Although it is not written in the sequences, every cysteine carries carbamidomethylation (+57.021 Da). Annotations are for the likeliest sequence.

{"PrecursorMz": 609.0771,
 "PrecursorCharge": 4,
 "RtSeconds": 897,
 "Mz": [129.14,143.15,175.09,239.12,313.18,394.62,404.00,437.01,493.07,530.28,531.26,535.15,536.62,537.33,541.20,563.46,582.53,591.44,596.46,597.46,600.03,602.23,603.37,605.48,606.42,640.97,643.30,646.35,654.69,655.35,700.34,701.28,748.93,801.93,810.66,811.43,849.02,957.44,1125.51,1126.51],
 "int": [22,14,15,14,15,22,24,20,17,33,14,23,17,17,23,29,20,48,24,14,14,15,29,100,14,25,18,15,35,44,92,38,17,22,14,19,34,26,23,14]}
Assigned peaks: 175.09 -> y_1; 239.12 -> b_2; 404.00 -> b_11+++; 437.01 -> b_12+++; 493.07 -> b_14+++; 530.28 -> y_4; 531.26 -> y_4 isotope; 536.62 -> b_10++; 541.20 -> b_16+++; 563.46 -> y_11++; 596.46 -> b_11-H2O++; 605.48 -> b_11++; 643.30 -> y_5; 654.69 -> b_12++; 700.34 -> y_6; 701.28 -> y_6 isotope; 801.93 -> b_16-H2O++; 810.66 -> b_16++; 957.44 -> y_9; 1125.51 -> y_11; 1126.51 -> y_11 isotope
Proposed sequence: HTAQVAAHQQHVPASGIGLNLQR
How sure: 0.99
Alternative assignments: none close
Modified residues: none
Chemical formula: C104H169N37O31
Precursor error: +0.3 ppm
Matched intensity: 59%
Backbone bonds with an ion: 10 of 22
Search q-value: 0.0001
Protein: Zinc finger protein squeeze (sqz, Q9VDZ3)
Location: 308-330

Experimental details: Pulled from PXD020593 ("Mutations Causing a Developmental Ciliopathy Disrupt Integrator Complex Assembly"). Species listed for the study: Drosophila melanogaster and Homo sapiens. Conditions of this sample: strain: S2. Proteolytic enzyme: trypsin. Run on Orbitrap Fusion. Low-resolution MS/MS; allow 0.5 m/z on fragment masses.